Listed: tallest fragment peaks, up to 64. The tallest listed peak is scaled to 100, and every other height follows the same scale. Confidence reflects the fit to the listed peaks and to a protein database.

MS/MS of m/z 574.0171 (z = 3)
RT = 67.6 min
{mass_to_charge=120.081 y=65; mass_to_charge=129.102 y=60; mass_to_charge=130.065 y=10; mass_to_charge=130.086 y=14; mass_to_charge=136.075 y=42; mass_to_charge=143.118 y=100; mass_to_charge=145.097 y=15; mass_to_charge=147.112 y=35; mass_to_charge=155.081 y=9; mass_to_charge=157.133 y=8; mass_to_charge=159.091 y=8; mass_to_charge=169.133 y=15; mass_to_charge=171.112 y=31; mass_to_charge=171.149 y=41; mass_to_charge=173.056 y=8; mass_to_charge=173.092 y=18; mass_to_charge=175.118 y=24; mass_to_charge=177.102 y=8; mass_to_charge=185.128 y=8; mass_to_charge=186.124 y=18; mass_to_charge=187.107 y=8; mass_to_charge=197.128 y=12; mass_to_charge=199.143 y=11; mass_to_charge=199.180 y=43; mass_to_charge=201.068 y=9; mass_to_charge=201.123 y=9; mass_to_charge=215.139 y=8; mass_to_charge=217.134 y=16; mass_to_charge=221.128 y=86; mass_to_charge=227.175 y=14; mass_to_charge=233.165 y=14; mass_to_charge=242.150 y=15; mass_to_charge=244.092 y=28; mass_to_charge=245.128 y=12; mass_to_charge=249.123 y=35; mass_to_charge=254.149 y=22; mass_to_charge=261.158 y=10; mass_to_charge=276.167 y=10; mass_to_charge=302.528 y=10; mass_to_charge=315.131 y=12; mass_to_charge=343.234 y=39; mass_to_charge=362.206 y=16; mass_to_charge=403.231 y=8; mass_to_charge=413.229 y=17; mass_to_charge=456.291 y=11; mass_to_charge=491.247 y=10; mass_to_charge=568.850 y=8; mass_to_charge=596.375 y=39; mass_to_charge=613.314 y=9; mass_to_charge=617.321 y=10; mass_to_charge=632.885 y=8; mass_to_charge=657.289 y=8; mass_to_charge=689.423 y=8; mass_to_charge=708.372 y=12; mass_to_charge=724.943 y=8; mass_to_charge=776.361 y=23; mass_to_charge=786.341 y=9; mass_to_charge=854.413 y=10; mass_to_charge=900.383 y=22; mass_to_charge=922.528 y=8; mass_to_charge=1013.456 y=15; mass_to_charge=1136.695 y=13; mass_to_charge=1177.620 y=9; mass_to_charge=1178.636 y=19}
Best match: GITALQADIKLPGVPVK, probability 0.99
Modifications: none | Monoisotopic mass: 1719.0295 Da | Mass error: +0.0 ppm | Bonds covered: 8 of 16 | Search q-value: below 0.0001 | Protein match: Polyribonucleotide nucleotidyltransferase 1, mitochondrial (Pnpt1, G3V6G7) | Taxon: Rattus norvegicus | Neutral mass: 1719.029 Da | Order taken from the database: G1-I2, A7-L11, P12-V14, P15-V16
Marked peaks: 129.102 (y1-H2O+) | 130.086 (y1-NH3+) | 143.118 (a2+) | 147.112 (y1+) | 171.112 (b2+) | 254.149 (b3-H2O+) | 315.131 (internal-QAD) | 343.234 (y3+) | 568.850 (y11++) | 596.375 (y6+) | 632.885 (y12++) | 689.423 (y13++) | 724.943 (y14++) | 1136.695 (y11+)

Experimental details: Source organism: Rattus norvegicus. Experimental condition: material: cardiac mitochondria; treatment: ex vivo ischemia-reperfusion; medium: hyperglycemic Krebs-Henseleit buffer. Cleavage enzyme: trypsin. Recorded on Q Exactive HF.